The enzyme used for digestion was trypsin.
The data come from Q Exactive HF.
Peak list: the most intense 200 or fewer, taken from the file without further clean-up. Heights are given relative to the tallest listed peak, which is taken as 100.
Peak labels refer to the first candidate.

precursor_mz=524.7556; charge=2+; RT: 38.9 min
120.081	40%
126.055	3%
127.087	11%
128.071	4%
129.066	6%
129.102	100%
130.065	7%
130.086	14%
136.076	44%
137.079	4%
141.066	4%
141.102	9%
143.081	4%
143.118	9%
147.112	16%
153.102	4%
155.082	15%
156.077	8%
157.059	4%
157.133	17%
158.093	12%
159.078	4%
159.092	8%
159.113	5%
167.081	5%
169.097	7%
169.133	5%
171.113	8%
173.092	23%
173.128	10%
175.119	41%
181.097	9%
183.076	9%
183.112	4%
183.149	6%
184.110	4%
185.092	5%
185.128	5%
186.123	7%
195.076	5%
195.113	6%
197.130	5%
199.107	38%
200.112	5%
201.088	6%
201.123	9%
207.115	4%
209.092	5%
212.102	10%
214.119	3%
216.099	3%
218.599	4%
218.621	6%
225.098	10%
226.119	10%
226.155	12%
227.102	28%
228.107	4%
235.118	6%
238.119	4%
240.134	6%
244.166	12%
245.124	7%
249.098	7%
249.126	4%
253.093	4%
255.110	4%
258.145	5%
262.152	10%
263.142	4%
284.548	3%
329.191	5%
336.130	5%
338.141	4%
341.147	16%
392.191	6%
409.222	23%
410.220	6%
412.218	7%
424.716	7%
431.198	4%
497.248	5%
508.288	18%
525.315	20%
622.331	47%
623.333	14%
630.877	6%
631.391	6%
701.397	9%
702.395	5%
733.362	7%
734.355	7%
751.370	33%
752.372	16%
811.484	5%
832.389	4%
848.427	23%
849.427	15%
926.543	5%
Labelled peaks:
622.331	y5
175.119	y1
120.081	imm. F
751.370	y6
173.092	a2
848.427	y7
409.222	y3
508.288	y4
752.372	y6 isotope
341.147	int. PEN
849.427	y7 isotope
623.333	y5 isotope
158.093	y1-NH3
262.152	y2
183.076	b2-H2O
734.355	y6-NH3
245.124	y2-NH3
733.362	y6-H2O
424.716	y7 2+
392.191	y3-NH3
201.088	b2
Best candidate: EAPENVFSR
Reliability: firm
Modified residues: none
Chemical formula: C45H69N13O16
Error: -1.8 ppm
Cleavages seen: 7 of 8